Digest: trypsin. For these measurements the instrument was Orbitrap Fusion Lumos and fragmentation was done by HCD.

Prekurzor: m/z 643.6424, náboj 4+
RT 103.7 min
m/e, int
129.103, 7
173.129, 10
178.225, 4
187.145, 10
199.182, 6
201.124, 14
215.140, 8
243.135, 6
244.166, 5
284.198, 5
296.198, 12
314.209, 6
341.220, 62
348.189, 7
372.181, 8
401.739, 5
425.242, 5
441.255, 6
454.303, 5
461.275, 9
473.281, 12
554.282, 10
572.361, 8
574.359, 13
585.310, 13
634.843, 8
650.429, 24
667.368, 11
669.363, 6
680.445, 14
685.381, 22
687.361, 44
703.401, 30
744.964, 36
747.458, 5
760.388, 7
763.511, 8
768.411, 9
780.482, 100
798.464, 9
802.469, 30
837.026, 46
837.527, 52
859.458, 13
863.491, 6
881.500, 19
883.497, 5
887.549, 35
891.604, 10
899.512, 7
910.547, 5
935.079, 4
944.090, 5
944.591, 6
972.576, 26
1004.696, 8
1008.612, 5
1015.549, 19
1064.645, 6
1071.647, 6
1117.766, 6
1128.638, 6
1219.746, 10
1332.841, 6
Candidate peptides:
1. LSLLEELTLAENQLLKLPVLPPK 99%
PTMs: none; Chemical formula: C120H207N27O34; Monoisotopic mass: 2570.5299 Da; Mass error: +4.1 ppm; Intensity explained: 62%; Measured neutral mass: 2570.540 Da
Fragment ions:
- y14(2+), 780.482
- y3, 341.220
- y15(2+) isotope, 837.527
- y15(2+), 837.026
- y13(2+), 744.964
- y16(2+), 887.549
- y6, 650.429
- b6, 685.381
- b8-H2O, 881.500
- y12(2+), 680.445
- b2, 201.124
- b3-H2O, 296.198
- b6-H2O, 667.368
- internal-LT-CO, 187.145
- a2, 173.129
- y8, 891.604
- b7, 798.464
- y9, 1004.696
- y7, 763.511
- internal-LEE, 372.181
- internal-LT, 215.140
- y1-H2O, 129.103
- b8, 899.512
- internal-LE, 243.135
- y17(2+) isotope, 944.591
- b3, 314.209
- y10, 1117.766
- y18(2+), 1008.612
- y2, 244.166
- y4, 454.303
- y17(2+), 944.090
- y17-H2O(2+), 935.079